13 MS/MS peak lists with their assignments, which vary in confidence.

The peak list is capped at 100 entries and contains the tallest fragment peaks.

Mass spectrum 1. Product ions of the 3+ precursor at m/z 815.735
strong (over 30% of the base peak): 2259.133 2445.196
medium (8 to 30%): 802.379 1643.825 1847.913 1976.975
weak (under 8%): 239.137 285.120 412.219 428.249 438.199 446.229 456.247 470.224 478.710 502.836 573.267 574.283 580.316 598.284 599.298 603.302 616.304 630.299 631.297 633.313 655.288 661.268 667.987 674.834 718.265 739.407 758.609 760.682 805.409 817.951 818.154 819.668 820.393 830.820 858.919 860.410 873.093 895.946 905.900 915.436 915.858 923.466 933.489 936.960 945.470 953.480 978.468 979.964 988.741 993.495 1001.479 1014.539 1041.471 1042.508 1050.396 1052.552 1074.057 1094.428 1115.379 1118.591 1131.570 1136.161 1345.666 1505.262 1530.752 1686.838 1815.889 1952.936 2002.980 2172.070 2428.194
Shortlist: {"GEP(ox)GLQGFP(ox)GKP(ox)GFLGEVGPP(ox)GMR": "60%", "GEP(ox)GLQGFP(ox)GKP(ox)GFLGEVGPPGM(ox)R": "5%", "GEP(ox)GLQGFP(ox)GKP(ox)GFLGEVGP(ox)PGMR": "5%", "another sequence or form": "30%"}
The fragments leave the site open.
Fragment assignments (first sequence): 412.219 int P(ox)GLQ; 470.224 b5; 598.284 b6; 630.299 y6; 802.379 b8; 858.919 b17²⁺; 895.946 y17²⁺; 915.436 b9; 936.960 b19²⁺; 979.964 y19-NH3²⁺; 1345.666 y13; 1530.752 b15; 1643.825 y16; 1815.889 b18; 1847.913 y18; 1952.936 b20-NH3; 2259.133 y22; 2445.196 precursor

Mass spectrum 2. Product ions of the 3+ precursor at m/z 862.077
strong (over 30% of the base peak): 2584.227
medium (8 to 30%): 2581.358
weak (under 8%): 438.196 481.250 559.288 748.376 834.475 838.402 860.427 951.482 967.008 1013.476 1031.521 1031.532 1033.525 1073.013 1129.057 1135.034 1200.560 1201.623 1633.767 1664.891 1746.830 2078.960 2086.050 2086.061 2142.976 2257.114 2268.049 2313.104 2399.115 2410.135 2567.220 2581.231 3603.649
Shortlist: {"AIMKDPDDHTVC(cam)HLLFAN(deam)QTEK": "60%", "AIMKDPDDHTVC(cam)HLLFANQ(deam)TEK": "25%", "another sequence or form": "15%"}
The fragments leave the site open.
Fragment assignments (first sequence): 559.288 b5; 838.402 y7; 951.482 y8; 1013.476 y17²⁺; 1135.034 y19²⁺; 1200.560 y20²⁺; 1201.623 y10; 1633.767 b14; 1746.830 b15; 2584.227 precursor

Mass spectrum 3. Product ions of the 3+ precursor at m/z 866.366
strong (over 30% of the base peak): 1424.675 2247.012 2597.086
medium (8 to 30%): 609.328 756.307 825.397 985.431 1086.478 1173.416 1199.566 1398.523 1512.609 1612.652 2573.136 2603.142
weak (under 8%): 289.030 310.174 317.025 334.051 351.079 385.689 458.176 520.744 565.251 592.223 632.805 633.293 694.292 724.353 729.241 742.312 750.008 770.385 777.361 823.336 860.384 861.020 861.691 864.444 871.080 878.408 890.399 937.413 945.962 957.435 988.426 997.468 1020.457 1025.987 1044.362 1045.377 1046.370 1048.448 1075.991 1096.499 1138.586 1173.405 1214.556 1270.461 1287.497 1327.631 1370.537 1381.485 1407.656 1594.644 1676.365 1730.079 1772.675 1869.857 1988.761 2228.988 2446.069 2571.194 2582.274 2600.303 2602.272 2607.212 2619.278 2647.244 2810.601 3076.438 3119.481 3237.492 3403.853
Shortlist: {"C(cys)QPSGHWEEPQITC(cam)TDPTTYK": "85%", "another sequence or form": "15%"}
Fragment assignments: 310.174 y2; 334.051 b2-NH3; 351.079 b2; 565.251 int PSGHW; 609.328 y5; 694.292 int PSGHWE; 724.353 y6; 729.241 b6; 756.307 b12²⁺; 777.361 y13²⁺; 825.397 y7; 985.431 y8; 1044.362 b8; 1086.478 y9; 1173.405 b9; 1199.566 y10; 1270.461 b10; 1327.631 y11; 1381.485 b11-NH3; 1398.523 b11; 1407.656 y12-NH3; 1424.675 y12; 1594.644 b13-H2O; 1612.652 b13; 1772.675 b14; 1988.761 b16; 2228.988 y19-H2O; 2247.012 y19; 2597.086 precursor

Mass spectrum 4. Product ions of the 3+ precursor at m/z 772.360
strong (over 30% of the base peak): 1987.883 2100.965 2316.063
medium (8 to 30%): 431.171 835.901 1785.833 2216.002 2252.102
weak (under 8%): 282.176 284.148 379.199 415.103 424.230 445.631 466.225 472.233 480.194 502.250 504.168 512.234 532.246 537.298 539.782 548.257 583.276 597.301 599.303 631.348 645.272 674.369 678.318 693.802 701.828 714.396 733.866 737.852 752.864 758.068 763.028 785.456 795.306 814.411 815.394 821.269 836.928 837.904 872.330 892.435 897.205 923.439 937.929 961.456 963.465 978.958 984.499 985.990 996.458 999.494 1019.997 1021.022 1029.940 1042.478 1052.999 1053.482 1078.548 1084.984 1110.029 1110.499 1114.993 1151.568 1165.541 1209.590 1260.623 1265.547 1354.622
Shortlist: {"VDLNSN(deam)GFIC(cam)DYELHELFK selected as M+1": "50%", "VDLN(deam)SN(deam)GFIC(cam)DYELHELFK": "35%", "another sequence or form": "15%"}
The extra dalton could be deamidation or an isotope peak.
Fragment assignments (first sequence): 512.234 b5-NH3; 539.782 y8²⁺; 597.301 y9²⁺; 733.866 y11²⁺; 835.901 y13²⁺; 961.456 b9; 1078.548 y8; 1785.833 y14

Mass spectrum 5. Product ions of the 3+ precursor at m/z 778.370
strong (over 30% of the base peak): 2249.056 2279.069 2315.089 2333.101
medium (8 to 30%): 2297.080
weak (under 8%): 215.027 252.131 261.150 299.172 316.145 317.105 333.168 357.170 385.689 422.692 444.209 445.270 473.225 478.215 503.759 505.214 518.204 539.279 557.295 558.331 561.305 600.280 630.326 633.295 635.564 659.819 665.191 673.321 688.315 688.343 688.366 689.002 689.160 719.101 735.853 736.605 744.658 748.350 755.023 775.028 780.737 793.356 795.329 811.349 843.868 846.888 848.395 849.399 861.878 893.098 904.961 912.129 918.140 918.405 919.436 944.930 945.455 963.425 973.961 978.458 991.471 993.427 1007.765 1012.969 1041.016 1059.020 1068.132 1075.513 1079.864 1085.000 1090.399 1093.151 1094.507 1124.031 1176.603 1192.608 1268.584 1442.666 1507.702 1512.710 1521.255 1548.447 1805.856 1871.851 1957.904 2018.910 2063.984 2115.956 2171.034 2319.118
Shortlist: {"DTVQIHDITGK(hex)DC(cam)QDIANK": "30%", "another sequence or form": "70%"}
Fragment assignments: 444.209 b4; 539.279 b5-H2O; 557.295 b5; 673.321 y16³⁺; 688.366 y6; 848.395 y7; 944.930 b15²⁺; 945.455 y15²⁺; 963.425 y8; 1059.020 y17²⁺; 1085.000 b18-H2O²⁺; 1507.702 y12-NH3; 2333.101 precursor

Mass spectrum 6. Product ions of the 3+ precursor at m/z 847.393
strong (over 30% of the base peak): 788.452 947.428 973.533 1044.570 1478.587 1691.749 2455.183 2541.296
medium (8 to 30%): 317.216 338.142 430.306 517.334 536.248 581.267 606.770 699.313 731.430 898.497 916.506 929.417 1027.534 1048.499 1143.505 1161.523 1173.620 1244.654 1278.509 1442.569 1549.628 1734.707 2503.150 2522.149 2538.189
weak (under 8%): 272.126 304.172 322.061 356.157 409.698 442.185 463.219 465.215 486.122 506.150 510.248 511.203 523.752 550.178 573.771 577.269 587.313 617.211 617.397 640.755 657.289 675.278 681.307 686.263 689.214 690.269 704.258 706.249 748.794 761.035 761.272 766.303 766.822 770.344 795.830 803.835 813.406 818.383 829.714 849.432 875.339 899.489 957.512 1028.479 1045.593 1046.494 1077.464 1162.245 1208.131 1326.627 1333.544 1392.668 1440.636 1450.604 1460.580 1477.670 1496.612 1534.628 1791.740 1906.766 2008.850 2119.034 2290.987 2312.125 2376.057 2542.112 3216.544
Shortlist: {"ANEPT(-h2o)YFTVDC(cam)SEAGQGDVSIGIK": "10%", "ANEPTYFT(-h2o)VDC(cam)SEAGQGDVSIGIK": "10%", "ANEPTYFTVD(-h2o)C(cam)SEAGQGDVSIGIK": "10%", "ANEPTYFTVDC(cam)S(-h2o)EAGQGDVSIGIK": "5%", "another sequence or form": "65%"}
The fragments leave the site open.
Fragment assignments (first sequence): 272.126 int GDV; 317.216 y3; 430.306 y4; 463.219 int FTVD; 517.334 y5; 587.313 y12²⁺; 731.430 y7; 788.452 y8; 898.497 y9-H2O; 899.489 y9-NH3; 916.506 y9; 973.533 y10; 1027.534 y11-NH3; 1044.570 y11; 1173.620 y12; 1478.587 b13-H2O; 1496.612 b13; 1549.628 b14-H2O; 1734.707 b16-H2O; 1791.740 b17-H2O; 1906.766 b18-H2O; 2376.057 b23-H2O

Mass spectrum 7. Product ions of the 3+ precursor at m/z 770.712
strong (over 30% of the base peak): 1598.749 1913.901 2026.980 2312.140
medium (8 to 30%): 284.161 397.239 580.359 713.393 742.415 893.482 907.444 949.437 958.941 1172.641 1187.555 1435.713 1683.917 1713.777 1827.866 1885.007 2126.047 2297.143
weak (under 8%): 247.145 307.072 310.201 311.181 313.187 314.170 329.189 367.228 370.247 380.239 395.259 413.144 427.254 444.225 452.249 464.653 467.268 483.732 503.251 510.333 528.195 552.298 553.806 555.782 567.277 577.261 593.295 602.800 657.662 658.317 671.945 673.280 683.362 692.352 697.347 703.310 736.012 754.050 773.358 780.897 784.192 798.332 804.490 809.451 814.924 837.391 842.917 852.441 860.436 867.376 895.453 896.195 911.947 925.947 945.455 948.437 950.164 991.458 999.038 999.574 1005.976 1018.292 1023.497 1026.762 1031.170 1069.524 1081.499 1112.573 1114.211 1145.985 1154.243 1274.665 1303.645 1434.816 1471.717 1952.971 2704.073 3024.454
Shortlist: no confident match

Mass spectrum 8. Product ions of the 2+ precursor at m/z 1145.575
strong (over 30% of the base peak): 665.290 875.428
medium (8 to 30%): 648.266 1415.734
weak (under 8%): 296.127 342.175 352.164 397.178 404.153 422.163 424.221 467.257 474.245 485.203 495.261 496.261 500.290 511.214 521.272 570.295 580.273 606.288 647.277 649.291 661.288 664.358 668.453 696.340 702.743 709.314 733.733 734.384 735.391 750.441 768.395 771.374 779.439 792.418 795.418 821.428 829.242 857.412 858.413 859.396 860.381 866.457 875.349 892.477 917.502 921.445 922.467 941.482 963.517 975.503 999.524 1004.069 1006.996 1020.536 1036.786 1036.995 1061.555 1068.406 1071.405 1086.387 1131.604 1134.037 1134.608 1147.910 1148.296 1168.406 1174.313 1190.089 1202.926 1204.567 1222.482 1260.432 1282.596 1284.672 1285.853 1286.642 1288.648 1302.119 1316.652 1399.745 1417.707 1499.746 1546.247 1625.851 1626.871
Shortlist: {"LFYAPAAGGPEELVPIPGNTNY": "90%"}
Fragment assignments: 296.127 y2; 397.178 y3; 424.221 b3; 495.261 b4; 511.214 y4; 647.277 y6-H2O; 648.266 y6-NH3; 665.290 y6; 734.384 b7; 857.412 y8-H2O; 858.413 y8-NH3; 875.428 y8; 1316.652 b13; 1415.734 b14; 1499.746 y14; 1625.851 b16

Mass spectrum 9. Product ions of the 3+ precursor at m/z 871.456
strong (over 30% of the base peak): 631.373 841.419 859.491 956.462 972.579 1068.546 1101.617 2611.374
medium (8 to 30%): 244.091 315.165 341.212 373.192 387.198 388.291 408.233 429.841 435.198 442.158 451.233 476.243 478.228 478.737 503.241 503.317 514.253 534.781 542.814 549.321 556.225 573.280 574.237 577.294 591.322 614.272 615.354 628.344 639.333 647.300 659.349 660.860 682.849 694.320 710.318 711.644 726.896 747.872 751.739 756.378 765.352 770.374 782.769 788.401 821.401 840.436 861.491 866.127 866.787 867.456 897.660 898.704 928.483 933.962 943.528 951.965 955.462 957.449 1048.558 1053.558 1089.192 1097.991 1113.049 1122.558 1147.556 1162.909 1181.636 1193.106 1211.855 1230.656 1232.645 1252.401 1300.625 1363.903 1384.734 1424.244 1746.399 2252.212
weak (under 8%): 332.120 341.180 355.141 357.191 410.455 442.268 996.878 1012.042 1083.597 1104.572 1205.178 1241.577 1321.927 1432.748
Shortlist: {"N(deam)FVASHIANILNSEELDIQDLKK": "95%"}
Fragment assignments: 315.165 int LNS; 388.291 y3; 478.228 b9²⁺; 503.317 y4; 534.781 b10²⁺; 591.322 b11²⁺; 631.373 y5; 639.333 b12-H2O²⁺; 659.349 y11²⁺; 682.849 b13-H2O²⁺; 747.872 b14-NH3²⁺; 756.378 b14²⁺; 770.374 b7; 841.419 b8; 859.491 y7; 955.462 b9; 972.579 y8; 1068.546 b10; 1083.597 y9-H2O; 1101.617 y9; 1113.049 b20²⁺; 1181.636 b11; 1230.656 y10

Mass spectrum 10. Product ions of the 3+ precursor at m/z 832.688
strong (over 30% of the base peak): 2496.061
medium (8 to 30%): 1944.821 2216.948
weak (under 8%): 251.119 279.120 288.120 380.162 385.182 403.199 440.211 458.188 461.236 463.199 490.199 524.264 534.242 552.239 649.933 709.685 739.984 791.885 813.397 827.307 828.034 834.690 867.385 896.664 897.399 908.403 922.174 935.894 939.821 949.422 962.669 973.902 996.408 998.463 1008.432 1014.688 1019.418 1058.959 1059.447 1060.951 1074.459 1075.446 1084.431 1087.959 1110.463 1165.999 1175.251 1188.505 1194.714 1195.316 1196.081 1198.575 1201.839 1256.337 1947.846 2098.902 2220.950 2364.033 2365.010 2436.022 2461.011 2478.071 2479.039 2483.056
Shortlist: {"MFTTAPDQVDKEDEDFQESNK with a sodium ion in place of a proton (+21.982 Da) (unlocalised)": "40%", "another sequence or form": "60%"}
Fragment assignments: 251.119 a2; 279.120 b2; 380.162 b3; 463.199 b4-H2O; 490.199 y8-NH3²⁺; 534.242 b5-H2O; 552.239 b5; 739.984 y19³⁺; 867.385 y7; 996.408 y8; 1008.432 y17²⁺; 1058.959 y18²⁺; 1944.821 y16; 2098.902 y18-H2O; 2365.010 y20; 2496.061 precursor

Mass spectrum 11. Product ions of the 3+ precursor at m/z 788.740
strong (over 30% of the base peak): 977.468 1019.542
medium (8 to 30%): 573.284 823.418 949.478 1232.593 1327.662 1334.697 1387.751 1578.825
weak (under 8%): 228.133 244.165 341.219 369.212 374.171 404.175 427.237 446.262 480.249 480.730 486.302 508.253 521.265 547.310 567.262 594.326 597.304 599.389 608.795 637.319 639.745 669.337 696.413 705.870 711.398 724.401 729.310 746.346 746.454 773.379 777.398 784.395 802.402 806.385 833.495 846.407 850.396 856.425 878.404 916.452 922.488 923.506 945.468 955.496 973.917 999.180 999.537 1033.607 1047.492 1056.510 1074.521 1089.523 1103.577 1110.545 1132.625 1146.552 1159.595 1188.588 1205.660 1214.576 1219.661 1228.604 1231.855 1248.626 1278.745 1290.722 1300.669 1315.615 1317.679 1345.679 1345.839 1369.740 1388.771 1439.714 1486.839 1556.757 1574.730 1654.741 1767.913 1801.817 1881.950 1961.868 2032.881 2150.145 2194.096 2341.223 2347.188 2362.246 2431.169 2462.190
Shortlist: no confident match

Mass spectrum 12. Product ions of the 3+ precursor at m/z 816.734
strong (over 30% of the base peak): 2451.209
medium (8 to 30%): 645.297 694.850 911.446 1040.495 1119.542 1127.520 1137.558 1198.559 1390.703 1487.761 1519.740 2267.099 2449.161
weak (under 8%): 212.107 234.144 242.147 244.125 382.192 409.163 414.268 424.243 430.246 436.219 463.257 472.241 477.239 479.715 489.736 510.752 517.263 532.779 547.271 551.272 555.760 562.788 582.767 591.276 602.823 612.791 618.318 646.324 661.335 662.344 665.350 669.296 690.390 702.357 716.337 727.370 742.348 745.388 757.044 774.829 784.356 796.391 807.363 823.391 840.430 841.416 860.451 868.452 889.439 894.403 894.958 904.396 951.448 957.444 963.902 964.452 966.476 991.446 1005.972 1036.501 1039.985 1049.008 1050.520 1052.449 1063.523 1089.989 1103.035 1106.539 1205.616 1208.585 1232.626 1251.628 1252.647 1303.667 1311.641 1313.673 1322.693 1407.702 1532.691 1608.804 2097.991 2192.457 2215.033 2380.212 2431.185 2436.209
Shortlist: {"GSVLSREYSGTIASEANTYLN(deam)SK": "60%", "GSVLSREYSGTIASEAN(deam)TYLNSK": "25%", "another sequence or form": "15%"}
The fragments leave the site open.
Fragment assignments (first sequence): 234.144 y2; 244.125 b3; 555.760 y10-NH3²⁺; 591.276 y11-NH3²⁺; 661.335 b13²⁺; 796.391 b16-NH3²⁺; 823.391 y7-NH3; 894.403 y8-NH3; 911.446 y8; 1036.501 b10; 1040.495 y9; 1050.520 b20²⁺; 1103.035 y20²⁺; 1119.542 b11-H2O; 1127.520 y10; 1137.558 b11; 1198.559 y11; 1232.626 b12-H2O; 1303.667 b13-H2O; 1311.641 y12; 1390.703 b14-H2O; 1519.740 b15-H2O; 1608.804 b16; 2215.033 b21

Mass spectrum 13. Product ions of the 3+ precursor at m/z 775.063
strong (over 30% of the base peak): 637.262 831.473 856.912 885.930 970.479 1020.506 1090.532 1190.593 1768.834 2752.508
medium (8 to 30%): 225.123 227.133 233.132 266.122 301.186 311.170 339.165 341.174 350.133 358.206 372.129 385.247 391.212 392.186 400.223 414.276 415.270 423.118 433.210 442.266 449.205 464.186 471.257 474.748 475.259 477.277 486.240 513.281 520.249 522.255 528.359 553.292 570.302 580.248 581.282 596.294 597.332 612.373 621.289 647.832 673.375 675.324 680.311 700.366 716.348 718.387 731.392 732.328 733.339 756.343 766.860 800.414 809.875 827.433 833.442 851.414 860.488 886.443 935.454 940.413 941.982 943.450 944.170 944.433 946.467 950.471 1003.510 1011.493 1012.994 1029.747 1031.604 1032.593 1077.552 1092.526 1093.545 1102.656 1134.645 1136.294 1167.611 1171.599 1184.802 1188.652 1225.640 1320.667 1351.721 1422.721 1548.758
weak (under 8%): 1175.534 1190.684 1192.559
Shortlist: {"GLITGIGYEVMVSGFTQGHQTK": "99%"}
Fragment assignments: 341.174 y6-NH3²⁺; 358.206 y3-H2O; 385.247 b4; 392.186 int YEV; 414.276 a5; 442.266 b5; 449.205 int GYEV; 513.281 y4; 570.302 y5; 612.373 b7; 946.467 y8; 1003.510 y9; 1011.493 y19-H2O²⁺; 1020.506 y19²⁺; 1090.532 y10; 1171.599 y11-H2O; 1548.758 y14; 1768.834 y16

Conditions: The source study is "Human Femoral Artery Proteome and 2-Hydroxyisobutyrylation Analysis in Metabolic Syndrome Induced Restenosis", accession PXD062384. Sample origin: Homo sapiens. Protease for the digest: trypsin. Measurements were performed with timsTOF Pro as the instrument. Note that fragments of known charge are reported as if singly charged.